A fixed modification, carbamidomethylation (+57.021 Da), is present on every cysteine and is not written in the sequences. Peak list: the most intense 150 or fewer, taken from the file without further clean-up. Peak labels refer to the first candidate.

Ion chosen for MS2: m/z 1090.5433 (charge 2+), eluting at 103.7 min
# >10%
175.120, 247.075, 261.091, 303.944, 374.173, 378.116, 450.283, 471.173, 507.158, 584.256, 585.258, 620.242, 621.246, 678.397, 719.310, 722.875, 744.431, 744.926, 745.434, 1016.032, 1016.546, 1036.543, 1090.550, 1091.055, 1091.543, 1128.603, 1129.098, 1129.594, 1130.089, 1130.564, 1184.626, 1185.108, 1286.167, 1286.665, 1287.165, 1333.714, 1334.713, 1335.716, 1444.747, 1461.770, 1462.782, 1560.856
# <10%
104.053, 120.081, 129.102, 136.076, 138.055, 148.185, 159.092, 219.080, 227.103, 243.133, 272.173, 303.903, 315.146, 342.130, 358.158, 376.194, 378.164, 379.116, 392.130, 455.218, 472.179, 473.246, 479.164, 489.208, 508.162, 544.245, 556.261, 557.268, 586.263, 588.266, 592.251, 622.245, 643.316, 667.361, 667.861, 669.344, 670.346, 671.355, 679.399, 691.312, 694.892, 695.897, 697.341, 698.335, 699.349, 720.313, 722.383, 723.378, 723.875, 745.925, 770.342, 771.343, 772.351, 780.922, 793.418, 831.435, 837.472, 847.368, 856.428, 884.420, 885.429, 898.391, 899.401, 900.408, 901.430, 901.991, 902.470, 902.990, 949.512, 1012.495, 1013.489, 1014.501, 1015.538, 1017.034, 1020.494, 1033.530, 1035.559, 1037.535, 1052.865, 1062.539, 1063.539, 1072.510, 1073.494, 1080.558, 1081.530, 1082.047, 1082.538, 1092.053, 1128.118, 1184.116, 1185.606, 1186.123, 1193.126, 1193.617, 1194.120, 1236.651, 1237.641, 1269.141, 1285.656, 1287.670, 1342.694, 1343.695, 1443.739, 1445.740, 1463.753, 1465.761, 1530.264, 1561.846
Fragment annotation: y1 at 175.120 | y3 at 450.283 | y5 at 678.397 | y6 at 793.418 | y8 at 949.512 | y9 at 1036.543 | y11 at 1236.651 | y12 at 1333.714 | y12++ at 667.361 | y13 at 1461.770 | y14 at 1560.856 | y14++ at 780.922 | y15++ at 837.472 | y16++ at 901.991 | b2 at 247.075 | b3 at 378.116 | b4 at 507.158 | b5 at 620.242 | b6 at 719.310 | b7 at 847.368 | y13-NH3 at 1444.747 | y13-H2O++ at 722.383 | y13-NH3++ at 722.875 | a2 at 219.080 | a4 at 479.164 | a5 at 592.251 | a6 at 691.312 | prec-H2O++ at 1081.530 | int(EL) at 243.133 | int(ME) at 261.091 | int(MEL) at 374.173 | int(MME) at 392.130 | int(MELV) at 473.246 | imm M at 104.053 | imm F at 120.081 | b3 isotope at 379.116 | b4 isotope at 508.162 | b5 isotope at 621.246 | b5 2nd isotope at 622.245 | y12++ isotope at 667.861 | y5 isotope at 679.399 | b6 isotope at 720.313 | y13-NH3++ isotope at 723.378 | y13-NH3++ 2nd isotope at 723.875 | y12 isotope at 1334.713 | y12 2nd isotope at 1335.716 | y13-NH3 isotope at 1445.740 | y13 isotope at 1462.782 | y14 isotope at 1561.846
Shortlist: {"DMMELVQPSISGVDLDKFR": "99%"}
PTMs: none
Elemental formula: C94H154N24O31S2
Precursor error: +3.1 ppm
Share of listed intensity explained: 39%
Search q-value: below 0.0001
Protein: Secretagogin (Scgn, Q91WD9)
Taxon: Mus musculus

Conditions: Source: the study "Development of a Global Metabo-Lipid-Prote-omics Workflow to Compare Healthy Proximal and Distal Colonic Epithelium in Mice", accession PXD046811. The sample is from Mus musculus. Proximal and distal colonic epithelium of healthy wild-type mice were compared using a combined metabolomics, lipidomics and proteomics workflow. Each colon region was sampled from four mice in three biopsies each. The proteomics data are label-free. Sample details: genotype: wild type; health: healthy. The peptides result from digestion with trypsin. The mass spectrometer used was Q Exactive HF-X, with HCD as the fragmentation method.